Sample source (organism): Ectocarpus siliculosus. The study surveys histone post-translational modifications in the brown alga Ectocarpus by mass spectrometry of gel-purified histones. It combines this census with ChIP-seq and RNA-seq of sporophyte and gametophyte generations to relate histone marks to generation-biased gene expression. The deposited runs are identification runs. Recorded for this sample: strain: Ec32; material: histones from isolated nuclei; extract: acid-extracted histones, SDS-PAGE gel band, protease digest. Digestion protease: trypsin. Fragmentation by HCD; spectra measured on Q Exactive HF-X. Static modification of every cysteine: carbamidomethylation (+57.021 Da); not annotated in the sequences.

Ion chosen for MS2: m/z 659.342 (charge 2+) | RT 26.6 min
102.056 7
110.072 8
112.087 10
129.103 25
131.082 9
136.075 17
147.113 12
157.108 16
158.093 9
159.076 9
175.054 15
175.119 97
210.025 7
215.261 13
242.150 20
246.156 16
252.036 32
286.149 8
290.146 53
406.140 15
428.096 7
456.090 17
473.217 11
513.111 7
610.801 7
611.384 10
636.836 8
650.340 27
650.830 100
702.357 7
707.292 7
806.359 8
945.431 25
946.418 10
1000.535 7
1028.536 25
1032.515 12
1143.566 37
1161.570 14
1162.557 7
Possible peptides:
1. RELIVSNSEDR - 99%
Molecular formula: C53H92N18O21 | Intensity explained: 60% | Bond coverage: 6 of 10 | From protein: Coatomer subunit alpha (CPC23, D8LL95) | Measured neutral mass: 1316.669 Da | Order taken from the database: S6-E9
Fragment ions: {"175.119": "y1+", "290.146": "y2+", "707.292": "y6+", "806.359": "y7+", "1032.515": "y9+", "1161.570": "y10+", "286.149": "b2+", "611.384": "b5+", "1028.536": "b9+", "1143.566": "b10+", "157.108": "y1-H2O+", "158.093": "y1-NH3+", "1000.535": "a9+", "650.340": "parent-H2O++", "650.830": "parent-NH3++", "102.056": "immonium E", "112.087": "immonium R-NH3"}